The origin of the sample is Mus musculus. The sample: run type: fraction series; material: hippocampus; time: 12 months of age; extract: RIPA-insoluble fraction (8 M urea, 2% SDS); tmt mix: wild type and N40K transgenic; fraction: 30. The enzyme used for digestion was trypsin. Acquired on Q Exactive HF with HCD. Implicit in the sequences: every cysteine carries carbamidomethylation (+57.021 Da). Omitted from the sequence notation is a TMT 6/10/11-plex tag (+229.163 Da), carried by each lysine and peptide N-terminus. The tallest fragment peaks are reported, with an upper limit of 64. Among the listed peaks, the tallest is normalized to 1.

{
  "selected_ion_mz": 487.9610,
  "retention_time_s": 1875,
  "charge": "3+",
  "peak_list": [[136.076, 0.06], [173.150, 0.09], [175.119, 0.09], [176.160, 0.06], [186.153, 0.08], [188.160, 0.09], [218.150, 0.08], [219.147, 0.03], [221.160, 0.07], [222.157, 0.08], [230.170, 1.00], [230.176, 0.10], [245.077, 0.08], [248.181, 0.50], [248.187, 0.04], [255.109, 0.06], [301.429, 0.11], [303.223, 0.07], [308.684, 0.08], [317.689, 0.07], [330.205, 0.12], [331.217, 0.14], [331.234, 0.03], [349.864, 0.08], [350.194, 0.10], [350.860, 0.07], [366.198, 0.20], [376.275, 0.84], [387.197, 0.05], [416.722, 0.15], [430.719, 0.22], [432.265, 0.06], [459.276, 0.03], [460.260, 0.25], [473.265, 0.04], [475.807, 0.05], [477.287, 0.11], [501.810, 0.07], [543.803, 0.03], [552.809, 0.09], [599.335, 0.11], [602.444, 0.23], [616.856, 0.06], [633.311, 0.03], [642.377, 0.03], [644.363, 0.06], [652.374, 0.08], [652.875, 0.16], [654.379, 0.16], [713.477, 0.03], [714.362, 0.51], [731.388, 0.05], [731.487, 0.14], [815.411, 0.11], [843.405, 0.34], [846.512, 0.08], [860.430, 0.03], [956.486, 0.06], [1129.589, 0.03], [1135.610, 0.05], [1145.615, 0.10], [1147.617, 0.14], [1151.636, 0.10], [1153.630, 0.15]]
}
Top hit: TERDELLK (0.99)
Modifications: only the fixed ones
Theoretical neutral mass: 1460.8604 Da
Mass error: +0.5 ppm
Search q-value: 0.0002
Order not shown by the fragments: none
Labelled peaks:
230.170 tag ion
245.077 int DE
303.223 a1
308.684 b3++
331.217 b1
366.198 b4++
376.275 y1
430.719 b5++
432.265 a2
460.260 b2
501.810 y6++
543.803 b7++
599.335 b3-NH3
602.444 y3
713.477 y4-H2O
714.362 b4-NH3
731.388 b4
731.487 y4
843.405 b5-NH3
846.512 y5
860.430 b5
956.486 b6-NH3